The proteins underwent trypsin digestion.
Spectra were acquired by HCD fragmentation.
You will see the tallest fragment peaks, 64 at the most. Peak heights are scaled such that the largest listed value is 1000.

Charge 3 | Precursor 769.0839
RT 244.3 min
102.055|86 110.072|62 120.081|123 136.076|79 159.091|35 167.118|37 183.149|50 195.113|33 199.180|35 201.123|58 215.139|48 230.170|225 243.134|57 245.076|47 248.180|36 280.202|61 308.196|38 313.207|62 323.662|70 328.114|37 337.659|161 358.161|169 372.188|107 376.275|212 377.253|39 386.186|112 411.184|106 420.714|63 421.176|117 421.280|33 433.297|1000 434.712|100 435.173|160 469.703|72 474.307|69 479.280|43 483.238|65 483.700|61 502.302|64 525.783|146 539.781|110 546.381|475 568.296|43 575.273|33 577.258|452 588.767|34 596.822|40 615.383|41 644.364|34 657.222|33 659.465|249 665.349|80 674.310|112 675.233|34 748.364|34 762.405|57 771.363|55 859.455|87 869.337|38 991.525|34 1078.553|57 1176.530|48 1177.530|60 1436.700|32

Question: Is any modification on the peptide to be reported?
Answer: Yes, a TMT 6/10/11-plex tag on the N-terminus, phosphorylation on T1, phosphorylation on S3 and a TMT 6/10/11-plex tag on K16.

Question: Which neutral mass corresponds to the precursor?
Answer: Take the m/z, subtract 1.00728, multiply what remains by 3, and you get 2304.230 Da.

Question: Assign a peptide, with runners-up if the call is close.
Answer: (+229.16)-T(+79.97)PS(+79.97)PPPPILEDIILGK(+229.16)
Probability: 99%

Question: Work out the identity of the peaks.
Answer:
- 102.055: immonium E
- 167.118: internal PP-CO
- 195.113: internal PP
- 215.139: internal LE-CO
- 230.170: tag ion
- 243.134: internal LE
- 245.076: internal ED
- 308.196: internal PPI
- 358.161: internal LED
- 376.275: y1
- 411.184: b1
- 421.280: internal PPIL
- 433.297: y2
- 502.302: internal PPPPI
- 546.381: y3
- 568.296: internal PILED
- 577.258: b3-H3PO4
- 615.383: internal PPPPIL
- 657.222: b3-H2O
- 659.465: y4
- 665.349: internal PPILED
- 674.310: b4-H3PO4
- 675.233: b3
- 771.363: b5-H3PO4
- 869.337: b5
- 1078.553: b8-H3PO4
- 1176.530: b8
- 1177.530: b8 isotope

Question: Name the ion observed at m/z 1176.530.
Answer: That's b8 at m/z 1176.530, in other words the first 8 residues (TPSPPPPI), charge 1+.

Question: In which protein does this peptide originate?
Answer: Zinc finger CCCH domain-containing protein 13 (Zc3h13, E9Q784), residues 263 to 278.